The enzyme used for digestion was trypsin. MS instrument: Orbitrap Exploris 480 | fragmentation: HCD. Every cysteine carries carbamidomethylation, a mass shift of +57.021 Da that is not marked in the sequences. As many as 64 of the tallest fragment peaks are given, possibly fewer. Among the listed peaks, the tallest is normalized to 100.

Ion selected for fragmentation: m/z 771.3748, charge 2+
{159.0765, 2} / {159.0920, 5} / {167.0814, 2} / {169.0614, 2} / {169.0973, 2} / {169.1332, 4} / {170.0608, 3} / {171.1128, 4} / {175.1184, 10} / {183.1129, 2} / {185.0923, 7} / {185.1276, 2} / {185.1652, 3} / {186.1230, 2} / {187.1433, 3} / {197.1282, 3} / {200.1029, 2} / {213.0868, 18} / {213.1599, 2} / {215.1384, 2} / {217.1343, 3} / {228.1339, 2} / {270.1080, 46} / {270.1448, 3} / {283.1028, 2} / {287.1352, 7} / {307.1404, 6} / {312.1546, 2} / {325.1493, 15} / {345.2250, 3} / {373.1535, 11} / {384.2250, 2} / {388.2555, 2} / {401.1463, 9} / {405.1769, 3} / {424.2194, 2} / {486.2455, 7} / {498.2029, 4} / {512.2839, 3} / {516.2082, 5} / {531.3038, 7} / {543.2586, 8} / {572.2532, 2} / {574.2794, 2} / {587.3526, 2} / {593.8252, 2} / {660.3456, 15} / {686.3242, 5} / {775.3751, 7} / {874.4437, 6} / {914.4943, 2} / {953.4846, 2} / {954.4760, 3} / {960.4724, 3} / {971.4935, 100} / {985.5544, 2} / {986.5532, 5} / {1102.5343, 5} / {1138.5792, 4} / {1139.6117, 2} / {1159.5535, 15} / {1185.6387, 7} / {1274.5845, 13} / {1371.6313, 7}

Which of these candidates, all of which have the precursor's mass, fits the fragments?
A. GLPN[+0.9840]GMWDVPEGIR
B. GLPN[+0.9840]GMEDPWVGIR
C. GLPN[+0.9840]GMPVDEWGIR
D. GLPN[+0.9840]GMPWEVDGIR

Which one? C, GLPN[+0.9840]GMPVDEWGIR. The matched b and y ions number 10 for A, 10 for B, 14 for C and 11 for D.

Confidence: 0.99
Identified fragments: 159.0920 = Imm-W, 169.1332 = PV-CO internal, 171.1128 = b2, 175.1184 = y1, 185.0923 = PN[+0.9840]-CO internal, 197.1282 = PV internal, 213.0868 = PN[+0.9840] internal, 270.1080 = PN[+0.9840]G internal, 312.1546 = PVD internal, 345.2250 = y3, 373.1535 = EWG internal, 401.1463 = PN[+0.9840]GM internal, 486.2455 = y8 2+, 498.2029 = PN[+0.9840]GMP internal, 531.3038 = y4, 543.2586 = y9-NH3 2+, 660.3456 = y5, 686.3242 = y12 2+, 775.3751 = y6, 874.4437 = y7, 953.4846 = y8-H2O, 954.4760 = y8-NH3, 971.4935 = y8, 1102.5343 = y9, 1159.5535 = y10, 1274.5845 = y11, 1371.6313 = y12